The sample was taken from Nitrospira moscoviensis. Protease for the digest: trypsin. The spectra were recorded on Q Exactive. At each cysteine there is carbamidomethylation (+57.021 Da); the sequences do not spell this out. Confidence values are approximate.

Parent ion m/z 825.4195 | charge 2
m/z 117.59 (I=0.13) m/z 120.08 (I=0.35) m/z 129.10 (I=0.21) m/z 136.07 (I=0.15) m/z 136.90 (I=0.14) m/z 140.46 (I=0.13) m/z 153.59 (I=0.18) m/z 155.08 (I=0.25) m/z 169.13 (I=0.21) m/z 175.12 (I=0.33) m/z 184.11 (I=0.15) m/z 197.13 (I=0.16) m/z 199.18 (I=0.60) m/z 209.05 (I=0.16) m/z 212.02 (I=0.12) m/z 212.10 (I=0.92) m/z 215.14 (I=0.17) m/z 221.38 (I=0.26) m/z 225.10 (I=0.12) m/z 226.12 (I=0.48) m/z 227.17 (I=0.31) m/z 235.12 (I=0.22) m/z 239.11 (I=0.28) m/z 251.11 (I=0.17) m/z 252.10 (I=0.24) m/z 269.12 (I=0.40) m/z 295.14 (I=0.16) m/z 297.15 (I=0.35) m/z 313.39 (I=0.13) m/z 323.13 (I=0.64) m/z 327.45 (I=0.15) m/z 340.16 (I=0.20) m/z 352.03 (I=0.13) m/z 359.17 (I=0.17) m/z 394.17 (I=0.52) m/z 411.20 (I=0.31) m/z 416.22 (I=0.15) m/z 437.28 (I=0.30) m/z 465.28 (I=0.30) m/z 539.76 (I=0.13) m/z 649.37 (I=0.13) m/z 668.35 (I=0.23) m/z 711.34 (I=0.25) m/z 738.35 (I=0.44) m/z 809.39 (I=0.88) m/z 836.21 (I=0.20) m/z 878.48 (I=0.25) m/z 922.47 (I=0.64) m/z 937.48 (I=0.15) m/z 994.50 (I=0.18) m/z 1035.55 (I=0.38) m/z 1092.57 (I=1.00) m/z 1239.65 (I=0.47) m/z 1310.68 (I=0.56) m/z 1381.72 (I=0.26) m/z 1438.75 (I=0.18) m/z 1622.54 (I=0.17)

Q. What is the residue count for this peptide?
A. The peptide has 17 residues.

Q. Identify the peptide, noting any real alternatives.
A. NPGAAFGLLAGSSNAFR (prob. 0.99)

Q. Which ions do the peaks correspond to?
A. 120.08 is imm. F, 155.08 is internal PG, 175.12 is y1, 184.11 is a2, 199.18 is internal LL-CO, 212.10 is b2, 226.12 is internal PGA, 227.17 is internal LL, 251.11 is b3-H2O, 252.10 is b3-NH3, 269.12 is b3, 297.15 is internal PGAA, 323.13 is b4-NH3, 340.16 is b4, 394.17 is b5-NH3, 411.20 is b5, 711.34 is b8-NH3, 738.35 is y7, 809.39 is y8, 922.47 is y9, 1035.55 is y10, 1092.57 is y11, 1239.65 is y12, 1310.68 is y13, 1381.72 is y14, 1438.75 is y15

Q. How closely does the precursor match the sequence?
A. Theoretical m/z = 825.4234, thus error = -4.7 ppm.